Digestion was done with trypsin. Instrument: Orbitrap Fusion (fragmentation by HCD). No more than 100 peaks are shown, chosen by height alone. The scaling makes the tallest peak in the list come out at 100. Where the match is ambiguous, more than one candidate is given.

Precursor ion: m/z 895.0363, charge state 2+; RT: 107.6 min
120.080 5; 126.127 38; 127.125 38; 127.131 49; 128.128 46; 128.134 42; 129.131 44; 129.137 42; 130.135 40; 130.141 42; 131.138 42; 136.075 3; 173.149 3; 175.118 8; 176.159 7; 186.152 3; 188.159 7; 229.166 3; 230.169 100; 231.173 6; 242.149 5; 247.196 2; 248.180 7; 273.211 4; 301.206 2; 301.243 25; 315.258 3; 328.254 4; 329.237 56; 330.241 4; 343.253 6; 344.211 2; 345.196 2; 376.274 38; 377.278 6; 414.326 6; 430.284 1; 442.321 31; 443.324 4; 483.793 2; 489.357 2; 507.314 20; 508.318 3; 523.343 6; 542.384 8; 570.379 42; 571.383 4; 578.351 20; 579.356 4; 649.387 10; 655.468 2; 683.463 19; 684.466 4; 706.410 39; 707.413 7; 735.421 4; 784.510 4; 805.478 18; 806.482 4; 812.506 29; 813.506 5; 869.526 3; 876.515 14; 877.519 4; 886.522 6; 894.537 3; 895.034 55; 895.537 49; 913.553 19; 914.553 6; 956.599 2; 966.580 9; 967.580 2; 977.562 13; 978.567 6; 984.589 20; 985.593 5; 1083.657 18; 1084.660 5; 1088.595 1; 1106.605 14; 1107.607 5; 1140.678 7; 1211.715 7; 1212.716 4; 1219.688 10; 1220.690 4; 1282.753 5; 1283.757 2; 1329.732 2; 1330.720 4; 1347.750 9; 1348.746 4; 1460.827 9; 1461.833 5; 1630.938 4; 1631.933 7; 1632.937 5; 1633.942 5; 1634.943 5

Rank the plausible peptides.
[TMT6plex]-VIQLETAVGAAMK[TMT6plex], 99%

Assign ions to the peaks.
m/z 376.274: y1
m/z 507.314: y2
m/z 578.351: y3
m/z 649.387: y4
m/z 706.410: y5
m/z 805.478: y6
m/z 876.515: y7
m/z 977.562: y8
m/z 1106.605: y9
m/z 1219.688: y10
m/z 1347.750: y11
m/z 1460.827: y12
m/z 329.237: b1
m/z 442.321: b2
m/z 570.379: b3
m/z 683.463: b4
m/z 812.506: b5
m/z 913.553: b6
m/z 984.589: b7
m/z 1083.657: b8
m/z 1140.678: b9
m/z 1211.715: b10
m/z 1282.753: b11
m/z 1088.595: y9-H2O
m/z 1329.732: y11-H2O
m/z 1330.720: y11-NH3
m/z 966.580: b7-H2O
m/z 301.243: a1
m/z 414.326: a2
m/z 542.384: a3
m/z 655.468: a4
m/z 784.510: a5
m/z 956.599: a7
m/z 886.522: precursor-NH3 2+
m/z 895.034: precursor 2+
m/z 242.149: internal IQ
m/z 230.169: whole tag
m/z 126.127: tag reporter
m/z 127.125: tag reporter
m/z 127.131: tag reporter
m/z 128.128: tag reporter
m/z 128.134: tag reporter
m/z 129.131: tag reporter
m/z 129.137: tag reporter
m/z 130.135: tag reporter
m/z 130.141: tag reporter
m/z 131.138: tag reporter
m/z 231.173: whole tag iso1
m/z 330.241: b1 iso1
m/z 377.278: y1 iso1
m/z 443.324: b2 iso1
m/z 508.318: y2 iso1
m/z 571.383: b3 iso1
m/z 579.356: y3 iso1
m/z 684.466: b4 iso1
m/z 707.413: y5 iso1
m/z 806.482: y6 iso1
m/z 813.506: b5 iso1
m/z 877.519: y7 iso1
m/z 895.537: precursor 2+ iso1
m/z 914.553: b6 iso1
m/z 967.580: b7-H2O iso1
m/z 978.567: y8 iso1
m/z 985.593: b7 iso1
m/z 1084.660: b8 iso1
m/z 1107.607: y9 iso1
m/z 1212.716: b10 iso1
m/z 1220.690: y10 iso1
m/z 1283.757: b11 iso1
m/z 1348.746: y11 iso1
m/z 1461.833: y12 iso1

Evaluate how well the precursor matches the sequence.
The computed m/z is 895.0365; the error is therefore -0.2 ppm.

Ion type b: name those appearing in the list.
b1, b2, b3, b4, b5, b6, b7, b8, b9, b10 and b11.

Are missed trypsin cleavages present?
The peptide contains none.